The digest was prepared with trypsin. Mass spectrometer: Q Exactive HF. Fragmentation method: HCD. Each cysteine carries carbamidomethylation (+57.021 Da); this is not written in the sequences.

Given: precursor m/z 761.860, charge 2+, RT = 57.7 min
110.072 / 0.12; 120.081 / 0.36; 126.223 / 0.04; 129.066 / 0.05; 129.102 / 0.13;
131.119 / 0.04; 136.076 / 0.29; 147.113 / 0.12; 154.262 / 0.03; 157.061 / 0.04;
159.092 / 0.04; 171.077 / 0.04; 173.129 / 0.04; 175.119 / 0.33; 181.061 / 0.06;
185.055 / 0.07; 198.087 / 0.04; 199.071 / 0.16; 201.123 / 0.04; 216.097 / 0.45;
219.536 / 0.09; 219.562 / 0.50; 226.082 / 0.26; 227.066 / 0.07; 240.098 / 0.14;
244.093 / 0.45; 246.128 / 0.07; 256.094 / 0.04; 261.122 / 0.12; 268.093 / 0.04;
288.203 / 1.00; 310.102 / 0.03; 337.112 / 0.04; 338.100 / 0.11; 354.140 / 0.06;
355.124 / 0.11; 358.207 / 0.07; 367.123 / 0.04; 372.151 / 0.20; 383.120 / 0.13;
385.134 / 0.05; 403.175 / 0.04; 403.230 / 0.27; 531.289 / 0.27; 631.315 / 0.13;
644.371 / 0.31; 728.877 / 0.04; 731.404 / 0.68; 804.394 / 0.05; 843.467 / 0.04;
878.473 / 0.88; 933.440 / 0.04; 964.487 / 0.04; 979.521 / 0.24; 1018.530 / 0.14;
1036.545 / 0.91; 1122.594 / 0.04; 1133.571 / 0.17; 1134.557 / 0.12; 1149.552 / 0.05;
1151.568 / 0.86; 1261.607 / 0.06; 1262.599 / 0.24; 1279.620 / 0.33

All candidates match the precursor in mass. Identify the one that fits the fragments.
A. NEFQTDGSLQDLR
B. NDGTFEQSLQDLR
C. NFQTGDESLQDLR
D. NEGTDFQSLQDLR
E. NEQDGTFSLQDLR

Option E: NEQDGTFSLQDLR. The b and y ion matches total 8 for A, 6 for B, 8 for C, 8 for D and 13 for E.

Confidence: 0.99
What each peak is: 120.081 F immonium; 173.129 int. SL-CO; 175.119 y1; 201.123 int. SL; 216.097 a2; 226.082 b2-H2O; 227.066 b2-NH3; 244.093 b2; 288.203 y2; 354.140 b3-H2O; 355.124 b3-NH3; 372.151 b3; 403.230 y3; 531.289 y4; 631.315 y11-H2O++; 644.371 y5; 731.404 y6; 878.473 y7; 979.521 y8; 1018.530 y9-H2O; 1036.545 y9; 1151.568 y10; 1261.607 y11-H2O; 1262.599 y11-NH3; 1279.620 y11